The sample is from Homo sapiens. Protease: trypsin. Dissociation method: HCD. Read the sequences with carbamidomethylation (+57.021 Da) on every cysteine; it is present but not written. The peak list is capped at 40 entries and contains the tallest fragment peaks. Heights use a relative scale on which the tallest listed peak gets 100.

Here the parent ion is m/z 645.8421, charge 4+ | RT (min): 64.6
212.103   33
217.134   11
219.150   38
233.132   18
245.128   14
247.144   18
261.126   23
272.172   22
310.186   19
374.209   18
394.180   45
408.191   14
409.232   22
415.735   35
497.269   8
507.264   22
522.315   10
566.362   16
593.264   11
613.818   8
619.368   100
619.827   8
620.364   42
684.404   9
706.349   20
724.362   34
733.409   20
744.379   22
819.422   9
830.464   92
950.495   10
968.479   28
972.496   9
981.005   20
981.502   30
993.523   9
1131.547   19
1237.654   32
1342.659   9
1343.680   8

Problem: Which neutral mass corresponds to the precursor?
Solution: Computed: 2579.339 Da. Method: (m/z − 1.00728) × 4.

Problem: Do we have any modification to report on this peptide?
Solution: Yes. What should be reported: oxidation on M3.

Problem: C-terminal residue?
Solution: The residue is arginine (R).

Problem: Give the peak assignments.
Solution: 272.172 = y2+ | 409.232 = y3+ | 522.315 = y4+ | 619.368 = y5+ | 310.186 = y5++ | 733.409 = y6+ | 830.464 = y7+ | 415.735 = y7++ | 993.523 = y8+ | 497.269 = y8++ | 1237.654 = y10+ | 981.005 = y17++ | 247.144 = b2+ | 394.180 = b3+ | 507.264 = b4+ | 981.502 = b17++ | 972.496 = b17-H2O++ | 219.150 = a2+ | 212.103 = int. PN | 217.134 = int. PF-CO | 233.132 = int. M[Oxidation]L-CO | 245.128 = int. PF | 261.126 = int. M[Oxidation]L | 374.209 = int. M[Oxidation]LL | 408.191 = int. PFY

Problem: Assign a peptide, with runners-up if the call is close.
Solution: FVM[Oxidation]LLPSSTHTIPFYPNPLHPR (secure, 99%)

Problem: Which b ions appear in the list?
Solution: b2, b3, b4 and b17.

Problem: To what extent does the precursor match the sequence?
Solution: From the calculated m/z, 645.8412, an error of +1.3 ppm follows.

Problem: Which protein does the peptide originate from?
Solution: F-box only protein 7 (FBXO7, Q9Y3I1), residues 411 to 432.